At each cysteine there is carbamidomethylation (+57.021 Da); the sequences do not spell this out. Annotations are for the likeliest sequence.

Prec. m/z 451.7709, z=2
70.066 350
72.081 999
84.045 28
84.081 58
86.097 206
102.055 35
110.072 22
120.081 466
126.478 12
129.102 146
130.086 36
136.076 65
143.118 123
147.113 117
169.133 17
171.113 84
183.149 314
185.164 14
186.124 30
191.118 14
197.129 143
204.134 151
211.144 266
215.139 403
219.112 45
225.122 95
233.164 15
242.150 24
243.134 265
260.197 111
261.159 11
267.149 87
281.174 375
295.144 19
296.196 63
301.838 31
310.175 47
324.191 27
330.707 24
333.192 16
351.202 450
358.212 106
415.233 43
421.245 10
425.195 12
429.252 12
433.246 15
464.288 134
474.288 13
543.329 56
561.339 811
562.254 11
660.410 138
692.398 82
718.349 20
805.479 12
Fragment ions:
ion	m/z
y1	147.113
y2	204.134
y3	351.202
y4	464.288
y5	561.339
y5^2+	281.174
y6	660.410
y6^2+	330.707
b2	243.134
y1-18	129.102
y1-17	130.086
y2-18	186.124
y3-18	333.192
b2-18	225.122
b3-18	324.191
b4-18	421.245
a1	102.055
a2	215.139
internal VP-28	169.133
internal PL-28	183.149
internal VP	197.129
internal PL	211.144
internal LF-28	233.164
internal LF	261.159
internal PLF	358.212
internal PLFG	415.233
immonium P	70.066
immonium V	72.081
immonium E-18	84.045
immonium K-17	84.081
immonium L/I	86.097
immonium F	120.081
Putative peptide: ELVPLFGK (0.99)
Modifications: none | Theoretical neutral mass: 901.5273 Da | Explained intensity: 86% | Bond coverage: 6 of 7 | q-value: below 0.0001 | Organism: Sordaria macrospora | Order not shown by the fragments: E1-L2

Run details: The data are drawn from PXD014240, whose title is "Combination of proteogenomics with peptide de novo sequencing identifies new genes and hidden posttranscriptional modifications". Sample species: Sordaria macrospora. Recorded for this sample: strain: R19027 (wild type); genotype: wild type; genome: PRJNA391581; material: mycelium; time: 7 days; medium: BMM liquid medium; method: trypsin digestion, pH 8. Proteins were subjected to digestion with trypsin.